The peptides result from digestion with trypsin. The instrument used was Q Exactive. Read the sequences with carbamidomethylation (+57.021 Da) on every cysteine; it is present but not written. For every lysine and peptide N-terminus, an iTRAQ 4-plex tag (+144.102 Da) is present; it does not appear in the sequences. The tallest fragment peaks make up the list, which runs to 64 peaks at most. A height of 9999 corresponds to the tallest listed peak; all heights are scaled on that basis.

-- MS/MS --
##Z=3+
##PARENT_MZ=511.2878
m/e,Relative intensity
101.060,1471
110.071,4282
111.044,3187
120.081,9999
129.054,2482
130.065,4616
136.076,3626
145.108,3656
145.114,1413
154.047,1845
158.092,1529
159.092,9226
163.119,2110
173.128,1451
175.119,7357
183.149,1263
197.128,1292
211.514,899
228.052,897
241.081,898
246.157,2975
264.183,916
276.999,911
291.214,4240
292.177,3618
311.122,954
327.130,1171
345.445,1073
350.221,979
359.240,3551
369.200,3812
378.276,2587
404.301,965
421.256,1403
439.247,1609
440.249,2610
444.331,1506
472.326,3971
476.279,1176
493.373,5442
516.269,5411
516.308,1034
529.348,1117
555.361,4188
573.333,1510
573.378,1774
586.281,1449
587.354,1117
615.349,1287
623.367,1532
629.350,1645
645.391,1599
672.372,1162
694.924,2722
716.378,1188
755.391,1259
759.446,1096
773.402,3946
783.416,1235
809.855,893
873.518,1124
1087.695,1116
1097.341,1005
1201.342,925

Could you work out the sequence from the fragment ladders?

Neutral mass 1530.842 Da (precursor m/z 511.2878, 3+).

y series | from C-terminus | start H2O + H+ (19.018):
y1 175.119: +156.101 = R
y3 369.200: +194.081 = a gap that fits G + H (order open)
y4 516.269: +147.069 = F
y5 629.350: +113.081 = L/I
y6 716.378: +87.028 = S
y7 773.402: +57.024 = G
From the end of the y ladder to the whole peptide (MH+): 758.45 = a gap of unknown composition

The b series is read from the N-terminus and starts from a proton (1.007):
b1 246.157: +245.150 = T with the terminal +144.10
b2 359.240: +113.083 = L/I
b3 472.326: +113.086 = L/I
b4 573.378: +101.052 = T
b5 759.446: +186.068 = W

From these steps alone: TLLTWGSLF<194.081>R. Any L could be I.

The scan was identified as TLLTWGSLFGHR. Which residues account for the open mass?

194.081 Da is GH, whose residues add up to 194.080.
Its calculated mass is 1530.843 Da, and the precursor gives 1530.842.

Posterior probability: 99%
Fragment assignments: 175.119 (y1+); 369.200 (y3+); 516.269 (y4+); 629.350 (y5+); 716.378 (y6+); 773.402 (y7+); 246.157 (b1+); 359.240 (b2+); 472.326 (b3+); 573.378 (b4+); 759.446 (b5+); 158.092 (y1-NH3+); 755.391 (y7-H2O+); 555.361 (b4-H2O+); 444.331 (a3+); 110.071 (Imm-H); 120.081 (Imm-F); 159.092 (Imm-W); 145.108 (tag ion)